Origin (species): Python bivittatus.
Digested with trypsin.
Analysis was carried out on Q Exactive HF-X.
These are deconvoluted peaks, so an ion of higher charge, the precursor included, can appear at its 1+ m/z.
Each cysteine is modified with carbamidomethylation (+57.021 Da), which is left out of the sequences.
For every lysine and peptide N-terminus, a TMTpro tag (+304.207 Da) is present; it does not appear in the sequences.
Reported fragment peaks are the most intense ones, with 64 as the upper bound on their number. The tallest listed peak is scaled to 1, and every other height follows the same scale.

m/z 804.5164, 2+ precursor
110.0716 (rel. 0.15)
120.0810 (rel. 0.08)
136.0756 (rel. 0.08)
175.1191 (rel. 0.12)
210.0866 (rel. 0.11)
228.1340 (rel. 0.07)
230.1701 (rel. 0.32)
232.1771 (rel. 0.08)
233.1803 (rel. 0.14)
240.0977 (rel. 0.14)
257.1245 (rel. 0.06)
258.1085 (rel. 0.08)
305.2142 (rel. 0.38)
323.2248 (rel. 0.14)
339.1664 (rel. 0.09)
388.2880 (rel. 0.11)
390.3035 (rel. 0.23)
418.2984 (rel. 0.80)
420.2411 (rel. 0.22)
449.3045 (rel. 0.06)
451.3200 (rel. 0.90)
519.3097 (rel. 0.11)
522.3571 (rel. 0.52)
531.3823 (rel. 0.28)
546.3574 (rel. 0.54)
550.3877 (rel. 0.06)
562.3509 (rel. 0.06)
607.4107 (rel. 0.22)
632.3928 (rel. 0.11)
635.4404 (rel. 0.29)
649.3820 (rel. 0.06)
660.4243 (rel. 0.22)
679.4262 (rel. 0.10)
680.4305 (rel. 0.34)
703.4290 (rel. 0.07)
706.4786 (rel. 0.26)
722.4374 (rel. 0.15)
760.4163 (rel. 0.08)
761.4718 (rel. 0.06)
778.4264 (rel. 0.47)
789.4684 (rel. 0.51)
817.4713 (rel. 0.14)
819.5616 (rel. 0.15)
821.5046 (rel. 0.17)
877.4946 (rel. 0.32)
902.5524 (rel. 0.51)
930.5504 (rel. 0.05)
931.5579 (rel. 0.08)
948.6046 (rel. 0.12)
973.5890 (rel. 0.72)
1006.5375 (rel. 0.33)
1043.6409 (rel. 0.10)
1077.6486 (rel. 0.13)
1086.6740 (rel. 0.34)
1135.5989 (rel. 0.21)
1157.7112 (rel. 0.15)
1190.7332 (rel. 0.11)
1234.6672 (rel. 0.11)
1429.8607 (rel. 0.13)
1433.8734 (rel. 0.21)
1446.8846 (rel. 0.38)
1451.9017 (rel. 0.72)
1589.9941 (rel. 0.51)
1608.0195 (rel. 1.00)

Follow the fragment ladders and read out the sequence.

The neutral mass is 1607.018 Da for the 2+ precursor at m/z 804.5164.

y ladder (C-terminus first), start = water + proton (19.018):
y1 451.3200: +432.3022 = K(+304.21)
y2 522.3571: +71.0371 = A
y3 635.4404: +113.0833 = L/I
y4 706.4786: +71.0382 = A
y5 819.5616: +113.0830 = L/I
y6 948.6046: +129.0430 = E
y7 1077.6486: +129.0440 = E
y8 1190.7332: +113.0846 = L/I
Final y -> MH+: 417.29 = L/I with the terminal +304.21

b ladder (N-terminus first), start = proton (1.007):
b1 418.2984: +417.2911 = L/I with the terminal +304.21
b2 531.3823: +113.0839 = L/I
b3 660.4243: +129.0420 = E
b4 789.4684: +129.0441 = E
b5 902.5524: +113.0840 = L/I
b6 973.5890: +71.0366 = A
b7 1086.6740: +113.0850 = L/I
b8 1157.7112: +71.0372 = A
Gap from the last b ion to MH+ - H2O: 432.30 = K(+304.21)

LIEELAIAK matches; calculated mass 1607.015 Da. The steps do not tell L from I, so the letters chosen there are not shown by the ladders.

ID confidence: 99%
Ions assigned: 305.2142 intact tag; 390.3035 a1; 418.2984 b1; 451.3200 y1; 522.3571 y2; 531.3823 b2; 635.4404 y3; 660.4243 b3; 706.4786 y4; 761.4718 a4; 789.4684 b4; 819.5616 y5; 902.5524 b5; 948.6046 y6; 973.5890 b6; 1077.6486 y7; 1086.6740 b7; 1157.7112 b8; 1190.7332 y8; 1608.0195 precursor